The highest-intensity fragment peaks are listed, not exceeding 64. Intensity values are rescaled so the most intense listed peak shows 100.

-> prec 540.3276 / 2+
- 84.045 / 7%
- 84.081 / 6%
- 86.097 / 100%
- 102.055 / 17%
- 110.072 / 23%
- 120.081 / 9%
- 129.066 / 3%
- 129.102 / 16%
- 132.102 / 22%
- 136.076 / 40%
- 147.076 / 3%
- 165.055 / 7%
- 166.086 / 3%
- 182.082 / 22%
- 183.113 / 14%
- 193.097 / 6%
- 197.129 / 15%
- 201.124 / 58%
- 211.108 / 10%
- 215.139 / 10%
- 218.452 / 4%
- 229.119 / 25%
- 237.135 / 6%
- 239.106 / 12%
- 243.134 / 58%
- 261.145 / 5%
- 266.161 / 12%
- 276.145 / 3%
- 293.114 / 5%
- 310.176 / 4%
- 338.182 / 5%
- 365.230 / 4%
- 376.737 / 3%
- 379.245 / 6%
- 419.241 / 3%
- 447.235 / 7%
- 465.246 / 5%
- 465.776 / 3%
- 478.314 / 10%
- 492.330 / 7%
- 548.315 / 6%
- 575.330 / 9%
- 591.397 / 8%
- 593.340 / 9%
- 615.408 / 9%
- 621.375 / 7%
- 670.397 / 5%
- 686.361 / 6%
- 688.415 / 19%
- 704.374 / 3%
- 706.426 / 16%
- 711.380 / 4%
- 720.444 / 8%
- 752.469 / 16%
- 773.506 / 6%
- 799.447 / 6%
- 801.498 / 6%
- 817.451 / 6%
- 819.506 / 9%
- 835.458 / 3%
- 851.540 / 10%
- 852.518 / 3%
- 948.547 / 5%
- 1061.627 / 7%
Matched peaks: 132.10 y1, 261.15 y2, 615.41 y5, 752.47 y6, 376.74 y6(2+), 851.54 y7, 229.12 b2, 465.25 b4, 593.34 b5, 706.43 b6, 819.51 b7, 948.55 b8, 243.13 y2-H2O, 211.11 b2-H2O, 310.18 b3-H2O, 447.24 b4-H2O, 575.33 b5-H2O, 688.42 b6-H2O, 801.50 b7-H2O, 465.78 b8-H2O(2+), 102.06 a1, 201.12 a2, 237.14 int. VH, 266.16 int. HK, 365.23 int. VHK, 379.25 int. HKI, 478.31 int. VHKI, 492.33 int. HKII, 84.05 Imm-E-H2O, 84.08 Imm-K-NH3, 86.10 Imm-L/I, 110.07 Imm-H
Potential peptides:
1. EVVHKIIEL | very strong
PTMs: none
Theoretical neutral mass: 1078.6386 Da
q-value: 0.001
Protein match: Signal transducer and activator of transcription 1-alpha/beta (STAT1, P42224)
Position in protein: 212-220
Order not shown by the fragments: E1-V2

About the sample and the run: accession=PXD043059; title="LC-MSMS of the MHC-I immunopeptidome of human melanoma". Material from Homo sapiens was analysed. Enzyme field: none; sample not digested. Mass spectrometer used: orbitrap.